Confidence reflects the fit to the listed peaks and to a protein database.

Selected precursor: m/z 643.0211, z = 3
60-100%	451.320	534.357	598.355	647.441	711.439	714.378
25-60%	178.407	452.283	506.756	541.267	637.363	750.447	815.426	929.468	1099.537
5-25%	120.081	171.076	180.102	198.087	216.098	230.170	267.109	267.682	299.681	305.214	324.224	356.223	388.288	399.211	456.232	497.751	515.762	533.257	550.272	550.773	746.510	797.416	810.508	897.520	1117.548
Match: (tmtpro)-FFDTNTSVLM(ox)K(tmtpro) (confidence 99%)
Mods: a TMTpro tag on the N-terminus, oxidation on M10 and a TMTpro tag on K11; Formula: C75[13C]14H141N15[15N]4O25S; Calculated monoisotopic mass: 1926.0418 Da; Error: -0.2 ppm; Bonds covered: 8 of 10; Protein: Cytoskeleton-associated protein 5 (CKAP5, Q14008); Protein positions: 1253-1263
What each peak is: {"451.320": "y1", "714.378": "b3", "598.355": "y2", "534.357": "y2-CH4SO", "647.441": "y3-CH4SO", "711.439": "y3", "815.426": "b4", "1099.537": "b7-H2O", "452.283": "b1", "929.468": "b5", "120.081": "F immonium", "356.223": "y3²⁺", "267.682": "y2-CH4SO²⁺", "797.416": "b4-H2O", "299.681": "y2²⁺", "305.214": "whole tag", "1117.548": "b7", "324.224": "y3-CH4SO²⁺", "198.087": "internal TN-H2O", "746.510": "y4-CH4SO", "216.098": "internal TN", "810.508": "y4"}

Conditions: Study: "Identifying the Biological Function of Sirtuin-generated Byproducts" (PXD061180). Organism(s): Homo sapiens. The peptides come from proteins digested with trypsin. MS/MS on Orbitrap Fusion Lumos, fragmentation by HCD.